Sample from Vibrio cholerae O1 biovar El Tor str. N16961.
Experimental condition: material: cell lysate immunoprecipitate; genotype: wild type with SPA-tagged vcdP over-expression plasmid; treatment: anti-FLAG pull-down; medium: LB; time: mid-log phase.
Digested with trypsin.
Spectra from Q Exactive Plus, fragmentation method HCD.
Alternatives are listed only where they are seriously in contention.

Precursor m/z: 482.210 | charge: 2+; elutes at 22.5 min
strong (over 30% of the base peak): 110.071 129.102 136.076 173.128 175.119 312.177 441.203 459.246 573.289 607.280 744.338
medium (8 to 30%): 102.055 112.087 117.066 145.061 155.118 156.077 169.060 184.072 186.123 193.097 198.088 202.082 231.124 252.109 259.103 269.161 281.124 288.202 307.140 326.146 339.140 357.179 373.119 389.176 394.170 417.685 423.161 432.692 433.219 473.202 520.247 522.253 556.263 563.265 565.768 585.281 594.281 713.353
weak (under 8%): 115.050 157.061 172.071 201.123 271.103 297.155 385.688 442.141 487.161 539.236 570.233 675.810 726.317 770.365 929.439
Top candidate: EGGM(ox)NFHR, 0.99
Modified residues: oxidation on M4; Elemental formula: C39H58N14O13S; Calculated mass: 962.4028 Da; Intensity explained: 33%; Bonds covered: 6 of 7; Protein: L-serine dehydratase (VC_1300, Q9KSF6); Protein's organism: Vibrio cholerae; Order not fixed by the main ion series: G3-M4
Labelled peaks:
y1 175.119
y2 312.177
y3 459.246
y4 573.289
y6^2 389.176
y7^2 417.685
y4-NH3 556.263
y6-CH4SO^2 357.179
y7-CH4SO 770.365
y7-CH4SO^2 385.688
b2-H2O 169.060
b4-H2O 373.119
b5-H2O 487.161
a1 102.055
precursor-H2O^2 473.202
H immonium 110.071
R-NH3 immonium 112.087